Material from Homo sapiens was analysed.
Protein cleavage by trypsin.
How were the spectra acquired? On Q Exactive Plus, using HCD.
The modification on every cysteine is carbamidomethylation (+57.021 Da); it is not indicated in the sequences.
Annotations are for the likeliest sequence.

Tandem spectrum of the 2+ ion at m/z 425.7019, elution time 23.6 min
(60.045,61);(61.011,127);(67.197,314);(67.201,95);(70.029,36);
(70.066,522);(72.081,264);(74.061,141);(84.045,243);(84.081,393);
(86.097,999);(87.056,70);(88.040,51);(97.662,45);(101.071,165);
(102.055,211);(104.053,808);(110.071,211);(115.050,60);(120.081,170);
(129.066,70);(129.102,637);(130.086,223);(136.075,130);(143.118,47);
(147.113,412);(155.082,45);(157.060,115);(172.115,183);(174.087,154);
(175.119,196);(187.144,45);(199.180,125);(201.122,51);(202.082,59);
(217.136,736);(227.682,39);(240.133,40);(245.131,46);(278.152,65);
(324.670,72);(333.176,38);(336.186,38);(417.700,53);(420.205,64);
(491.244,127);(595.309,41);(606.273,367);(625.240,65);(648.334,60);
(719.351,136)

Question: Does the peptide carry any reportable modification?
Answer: No.

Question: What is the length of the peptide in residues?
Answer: Residue count: 8.

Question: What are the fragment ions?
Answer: 147.113 y1 +K, 333.176 y3 +GE, 420.205 y4 +S, 491.244 y5 +A, 606.273 y6 +D, 719.351 y7 +L, 245.131 b2 +ML, 129.102 y1-H2O, 130.086 y1-NH3, 217.136 a2, 60.045 immonium S, 84.045 immonium E-H2O, 84.081 immonium K-NH3, 86.097 immonium L/I, 88.040 immonium D, 102.055 immonium E, 104.053 immonium M

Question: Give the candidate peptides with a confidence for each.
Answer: {"MLDASGEK": "99%"}

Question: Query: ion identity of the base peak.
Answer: The ion observed at m/z 86.097 is immonium L/I. It represents the immonium ion of leucine or isoleucine.

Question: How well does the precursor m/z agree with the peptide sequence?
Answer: That is an error of -1.1 ppm, since the calculated m/z is 425.7024.

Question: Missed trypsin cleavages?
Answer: Missed sites: 0.